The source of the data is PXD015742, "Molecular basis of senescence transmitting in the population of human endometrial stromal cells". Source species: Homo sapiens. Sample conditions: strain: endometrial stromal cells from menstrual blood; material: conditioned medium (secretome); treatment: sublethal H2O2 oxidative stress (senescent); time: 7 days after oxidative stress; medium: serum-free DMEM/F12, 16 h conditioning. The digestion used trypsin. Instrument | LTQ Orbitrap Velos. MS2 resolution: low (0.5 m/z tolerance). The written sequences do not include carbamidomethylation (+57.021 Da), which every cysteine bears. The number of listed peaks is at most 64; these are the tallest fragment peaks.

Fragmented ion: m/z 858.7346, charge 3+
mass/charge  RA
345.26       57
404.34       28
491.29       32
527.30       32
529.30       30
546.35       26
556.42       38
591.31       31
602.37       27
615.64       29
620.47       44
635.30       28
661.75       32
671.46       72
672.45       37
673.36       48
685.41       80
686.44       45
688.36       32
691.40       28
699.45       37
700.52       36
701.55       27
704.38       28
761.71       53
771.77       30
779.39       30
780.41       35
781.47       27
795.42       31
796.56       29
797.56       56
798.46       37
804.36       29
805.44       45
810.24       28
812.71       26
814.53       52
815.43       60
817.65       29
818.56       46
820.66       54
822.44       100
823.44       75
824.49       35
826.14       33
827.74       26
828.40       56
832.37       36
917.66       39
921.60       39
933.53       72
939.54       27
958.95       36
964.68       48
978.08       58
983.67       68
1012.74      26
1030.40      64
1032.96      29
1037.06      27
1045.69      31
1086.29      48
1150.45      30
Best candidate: AEM(ox)NELMEQTSEIITFAESGTAR (70%) / AEMNELM(ox)EQTSEIITFAESGTAR (20%)
The doubt is over which residue is modified.
Marked peaks for the first candidate:
404.34 → y4
491.29 → y5
591.31 → b5
602.37 → y6-H2O
620.47 → y6
691.40 → y7 or y13++
704.38 → b6
761.71 → b13++
818.56 → b14++
939.54 → y9
978.08 → b17++
1086.29 → b19++